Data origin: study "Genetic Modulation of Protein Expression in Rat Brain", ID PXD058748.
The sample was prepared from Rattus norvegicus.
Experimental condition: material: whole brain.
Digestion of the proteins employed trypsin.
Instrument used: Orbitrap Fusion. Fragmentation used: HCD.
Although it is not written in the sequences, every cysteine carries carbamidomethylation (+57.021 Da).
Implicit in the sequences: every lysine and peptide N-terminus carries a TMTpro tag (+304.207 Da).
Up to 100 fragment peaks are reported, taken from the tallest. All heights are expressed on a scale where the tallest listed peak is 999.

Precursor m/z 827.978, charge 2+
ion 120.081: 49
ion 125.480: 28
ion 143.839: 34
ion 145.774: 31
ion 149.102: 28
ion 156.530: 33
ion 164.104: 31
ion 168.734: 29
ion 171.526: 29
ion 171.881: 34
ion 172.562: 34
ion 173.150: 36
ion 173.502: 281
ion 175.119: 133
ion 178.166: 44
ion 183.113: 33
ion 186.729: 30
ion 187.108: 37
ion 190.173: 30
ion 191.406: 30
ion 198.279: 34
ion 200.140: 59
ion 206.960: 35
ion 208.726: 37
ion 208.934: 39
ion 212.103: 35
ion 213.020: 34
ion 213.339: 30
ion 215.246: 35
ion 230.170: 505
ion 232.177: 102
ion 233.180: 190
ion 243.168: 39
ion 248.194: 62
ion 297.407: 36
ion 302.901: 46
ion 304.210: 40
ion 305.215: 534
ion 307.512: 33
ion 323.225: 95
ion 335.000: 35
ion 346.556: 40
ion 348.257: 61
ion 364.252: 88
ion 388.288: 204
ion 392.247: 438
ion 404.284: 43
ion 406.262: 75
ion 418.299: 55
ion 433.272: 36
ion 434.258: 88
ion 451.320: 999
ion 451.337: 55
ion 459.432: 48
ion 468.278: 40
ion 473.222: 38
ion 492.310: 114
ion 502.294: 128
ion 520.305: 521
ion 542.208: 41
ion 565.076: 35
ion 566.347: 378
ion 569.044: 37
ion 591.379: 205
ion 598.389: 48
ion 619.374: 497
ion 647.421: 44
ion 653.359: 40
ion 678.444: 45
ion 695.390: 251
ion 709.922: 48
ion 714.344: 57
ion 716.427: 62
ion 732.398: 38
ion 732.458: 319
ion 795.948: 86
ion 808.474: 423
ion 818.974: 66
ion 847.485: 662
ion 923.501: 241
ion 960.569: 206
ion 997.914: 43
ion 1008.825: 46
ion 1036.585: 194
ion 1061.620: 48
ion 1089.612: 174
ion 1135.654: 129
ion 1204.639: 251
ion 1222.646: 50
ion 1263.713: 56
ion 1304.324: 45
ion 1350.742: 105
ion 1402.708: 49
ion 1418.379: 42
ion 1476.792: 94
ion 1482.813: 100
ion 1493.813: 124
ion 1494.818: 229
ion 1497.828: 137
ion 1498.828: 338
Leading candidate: SQVLDLEDK
Probability: 99%
Modifications: only the fixed ones
Formula: C60[13C]14H125N13[15N]4O24
Calculated mass: 1653.9434 Da
Intensity explained: 57%
Species: Rattus norvegicus
Fragment matches: y1 451.320, b5 847.485, whole tag 305.215, b2 520.305, b3 619.374, b1 392.247, y4 808.474, y2 566.347, b4 732.458, y3 695.390, b8 1204.639, y5 923.501, b6 960.569, a3 591.379, y6 1036.585, b7 1089.612, y7 1135.654, b2-H2O 502.294, a2 492.310, a1 364.252, precursor-H2O 2+ 818.974, y8 1263.713, a7 1061.620